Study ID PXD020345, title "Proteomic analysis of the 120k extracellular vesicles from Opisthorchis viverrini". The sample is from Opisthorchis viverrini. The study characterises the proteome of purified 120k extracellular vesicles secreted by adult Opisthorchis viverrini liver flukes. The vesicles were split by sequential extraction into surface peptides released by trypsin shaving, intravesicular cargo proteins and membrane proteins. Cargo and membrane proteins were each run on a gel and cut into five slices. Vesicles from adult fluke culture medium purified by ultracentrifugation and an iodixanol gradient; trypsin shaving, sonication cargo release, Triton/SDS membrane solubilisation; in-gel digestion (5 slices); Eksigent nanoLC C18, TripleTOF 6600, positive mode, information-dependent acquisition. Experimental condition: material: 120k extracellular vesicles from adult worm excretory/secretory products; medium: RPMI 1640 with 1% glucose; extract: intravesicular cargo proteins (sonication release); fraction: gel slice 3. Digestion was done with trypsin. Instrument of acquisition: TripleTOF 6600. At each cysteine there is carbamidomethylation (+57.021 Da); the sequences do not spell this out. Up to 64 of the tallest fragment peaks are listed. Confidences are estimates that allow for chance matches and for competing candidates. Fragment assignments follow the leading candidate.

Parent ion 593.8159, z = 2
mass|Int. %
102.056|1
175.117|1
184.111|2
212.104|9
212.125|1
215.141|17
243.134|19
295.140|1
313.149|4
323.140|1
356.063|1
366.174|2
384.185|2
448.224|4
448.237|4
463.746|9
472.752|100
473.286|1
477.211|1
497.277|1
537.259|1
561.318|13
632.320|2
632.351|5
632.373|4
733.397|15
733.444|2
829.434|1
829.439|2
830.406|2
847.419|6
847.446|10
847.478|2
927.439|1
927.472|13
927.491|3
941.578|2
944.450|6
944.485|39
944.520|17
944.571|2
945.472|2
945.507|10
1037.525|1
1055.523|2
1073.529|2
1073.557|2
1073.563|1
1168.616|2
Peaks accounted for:
102.056  imm E
175.117  y1
184.111  int PN-CO
212.104  int PN
215.141  a2
243.134  b2
295.140  int PNT-H2O
313.149  int PNT
384.185  int PNTA
448.237  y3
463.746  y8-H2O++
472.752  y8++
537.259  y9++
561.318  y4
632.351  y5
733.397  y6
829.434  y7-H2O
830.406  y7-NH3
847.446  y7
927.472  y8-NH3
944.485  y8
1055.523  y9-H2O
1073.529  y9
Matches:
* IEPNTALCLR 0.99
Mods: only the fixed ones
Chemical formula: C50H87N15O16S
Error: -0.3 ppm
Backbone bonds with an ion: 8 of 9
Precursor neutral mass: 1185.617 Da
Order not shown by the fragments: C8-L9